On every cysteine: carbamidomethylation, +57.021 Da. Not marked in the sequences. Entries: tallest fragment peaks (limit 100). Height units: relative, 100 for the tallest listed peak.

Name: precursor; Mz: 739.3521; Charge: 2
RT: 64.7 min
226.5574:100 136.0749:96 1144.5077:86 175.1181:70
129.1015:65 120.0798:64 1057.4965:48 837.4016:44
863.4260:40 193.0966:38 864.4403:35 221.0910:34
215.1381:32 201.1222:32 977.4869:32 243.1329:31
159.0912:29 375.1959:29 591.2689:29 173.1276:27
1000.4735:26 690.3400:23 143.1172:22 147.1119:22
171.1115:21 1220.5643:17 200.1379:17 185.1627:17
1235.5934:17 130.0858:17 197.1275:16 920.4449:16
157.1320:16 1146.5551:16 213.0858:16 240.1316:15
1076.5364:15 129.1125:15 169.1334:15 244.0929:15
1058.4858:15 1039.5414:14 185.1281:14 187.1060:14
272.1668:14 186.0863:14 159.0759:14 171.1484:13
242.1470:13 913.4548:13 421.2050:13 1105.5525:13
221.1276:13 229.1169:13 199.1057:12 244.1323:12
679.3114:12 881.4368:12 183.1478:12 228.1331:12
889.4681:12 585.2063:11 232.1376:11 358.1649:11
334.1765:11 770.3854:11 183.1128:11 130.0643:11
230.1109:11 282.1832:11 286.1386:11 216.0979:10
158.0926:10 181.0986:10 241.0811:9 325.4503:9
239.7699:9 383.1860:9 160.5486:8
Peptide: GYISGYFVTDAER (0.99)
PTMs: none; Molecular formula: C67H96N16O22; Calculated mass: 1476.6885 Da; Precursor mass error: +0.8 ppm; Explained intensity: 36%
What each peak is:
F immonium: 120.0798
R immonium: 129.1125
Y immonium: 136.0749
y1-NH3: 158.0926
y1: 175.1181
a2: 193.0966
b2: 221.0910
b3: 334.1765
y3-NH3: 358.1649
y3: 375.1959
b4: 421.2050
y5: 591.2689
y6: 690.3400
y7: 837.4016
y8: 1000.4735
y9: 1057.4965
y10: 1144.5077

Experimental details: Protein cleavage by trypsin. For these measurements the instrument was Orbitrap Exploris 480.